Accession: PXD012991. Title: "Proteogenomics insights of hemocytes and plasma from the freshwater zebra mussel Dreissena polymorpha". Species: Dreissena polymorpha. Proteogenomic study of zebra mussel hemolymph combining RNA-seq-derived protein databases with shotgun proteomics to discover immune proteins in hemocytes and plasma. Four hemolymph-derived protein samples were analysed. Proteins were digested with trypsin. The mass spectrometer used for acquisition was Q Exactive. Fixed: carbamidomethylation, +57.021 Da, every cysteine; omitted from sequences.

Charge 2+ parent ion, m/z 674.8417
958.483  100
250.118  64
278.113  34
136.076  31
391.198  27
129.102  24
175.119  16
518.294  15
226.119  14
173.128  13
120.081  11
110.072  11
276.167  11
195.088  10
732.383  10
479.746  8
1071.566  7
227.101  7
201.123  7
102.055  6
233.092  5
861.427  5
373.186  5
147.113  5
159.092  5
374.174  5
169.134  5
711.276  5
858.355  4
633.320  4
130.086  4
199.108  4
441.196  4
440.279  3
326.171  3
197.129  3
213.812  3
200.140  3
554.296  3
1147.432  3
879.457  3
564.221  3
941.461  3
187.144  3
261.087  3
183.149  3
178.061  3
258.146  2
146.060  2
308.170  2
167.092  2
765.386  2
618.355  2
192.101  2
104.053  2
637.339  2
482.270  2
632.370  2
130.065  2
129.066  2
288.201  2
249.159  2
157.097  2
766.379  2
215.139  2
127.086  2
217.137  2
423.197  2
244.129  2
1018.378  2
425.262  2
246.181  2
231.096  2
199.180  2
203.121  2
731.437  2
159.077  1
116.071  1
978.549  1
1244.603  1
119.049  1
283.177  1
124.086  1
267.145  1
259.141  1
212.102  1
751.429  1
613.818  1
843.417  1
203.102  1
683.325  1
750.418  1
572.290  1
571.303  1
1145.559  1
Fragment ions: {"y1 +R": 175.119, "y2 +T": 276.167, "y4 +LE": 518.294, "y5 +D": 633.320, "y6 +V": 732.383, "y7 +E": 861.427, "y8 +P": 958.483, "y8^2+": 479.746, "y9 +I": 1071.566, "b2 +NY": 278.113, "b3 +I": 391.198, "y2-17": 259.141, "y7-18": 843.417, "y8-17": 941.461, "b2-17": 261.087, "b3-18": 373.186, "b3-17": 374.174, "a2": 250.118, "internal PE-28": 199.108, "internal ET-28": 203.102, "internal PE": 227.101, "internal ET": 231.096, "internal PEV": 326.171, "internal PEVD": 441.196, "internal PEVDLE": 683.325, "E immonium": 102.055, "Y immonium": 136.076}
Putative peptide: NYIPEVDLETR
Estimated confidence: confident
Mods: none | Explained intensity: 62% | Backbone bonds with an ion: 8 of 10 | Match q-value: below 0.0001 | From protein: NTR domain-containing protein (DPMN_172131, A0A9D4E2J1) | Observed mass: 1347.669 Da | Residues the ladder does not order: N1-Y2, L8-E9